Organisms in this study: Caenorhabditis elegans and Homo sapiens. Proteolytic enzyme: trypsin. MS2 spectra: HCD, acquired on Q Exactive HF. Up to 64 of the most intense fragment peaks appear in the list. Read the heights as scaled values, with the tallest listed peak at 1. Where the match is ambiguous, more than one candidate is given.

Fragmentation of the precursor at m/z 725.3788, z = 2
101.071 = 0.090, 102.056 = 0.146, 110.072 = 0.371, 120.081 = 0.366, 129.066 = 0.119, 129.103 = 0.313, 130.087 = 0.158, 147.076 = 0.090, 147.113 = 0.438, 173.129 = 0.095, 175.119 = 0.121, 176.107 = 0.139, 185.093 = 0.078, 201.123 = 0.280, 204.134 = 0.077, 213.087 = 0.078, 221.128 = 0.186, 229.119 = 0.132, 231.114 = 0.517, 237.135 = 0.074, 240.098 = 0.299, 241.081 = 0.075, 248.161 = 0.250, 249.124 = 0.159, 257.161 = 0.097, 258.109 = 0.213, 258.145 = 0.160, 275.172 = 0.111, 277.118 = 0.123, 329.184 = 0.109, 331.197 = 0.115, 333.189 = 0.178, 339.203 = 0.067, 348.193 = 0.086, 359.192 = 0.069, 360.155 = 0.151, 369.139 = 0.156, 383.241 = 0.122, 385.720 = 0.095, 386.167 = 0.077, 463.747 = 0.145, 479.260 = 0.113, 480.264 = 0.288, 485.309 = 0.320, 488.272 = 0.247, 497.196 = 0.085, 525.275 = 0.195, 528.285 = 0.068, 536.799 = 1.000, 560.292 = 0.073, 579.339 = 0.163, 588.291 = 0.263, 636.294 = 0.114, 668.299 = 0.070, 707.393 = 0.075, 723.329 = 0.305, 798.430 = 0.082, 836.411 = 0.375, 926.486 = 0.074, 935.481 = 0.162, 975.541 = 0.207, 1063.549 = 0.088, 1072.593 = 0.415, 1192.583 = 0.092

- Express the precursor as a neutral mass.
  In daltons, 1448.743, from (m/z − 1.00728) × 2.

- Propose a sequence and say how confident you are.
  - FTEPPQQHPLQK 0.99

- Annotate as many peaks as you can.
  Imm-Q at 101.07; Imm-E at 102.06; Imm-H at 110.07; Imm-F at 120.08; y1-H2O at 129.10; y1-NH3 at 130.09; y1 at 147.11; a2 at 221.13; b2-H2O at 231.11; b2 at 249.12; y2-H2O at 257.16; y2-NH3 at 258.15; y2 at 275.17; int PLQ at 339.20; b3-H2O at 360.16; y4 at 485.31; y8++ at 488.27; y9-NH3++ at 528.29; y9++ at 536.80; b10++ at 588.29; y8 at 975.54; y9 at 1072.59
Apparently also in the isolation window: EQEQVLSSTDTGR, charge 2, m/z 725.35; its peaks: y1 at 175.12; b2 at 258.11; y3 at 333.19; y6 at 636.29; y7 at 723.33; y8 at 836.41; y9 at 935.48; y11 at 1192.58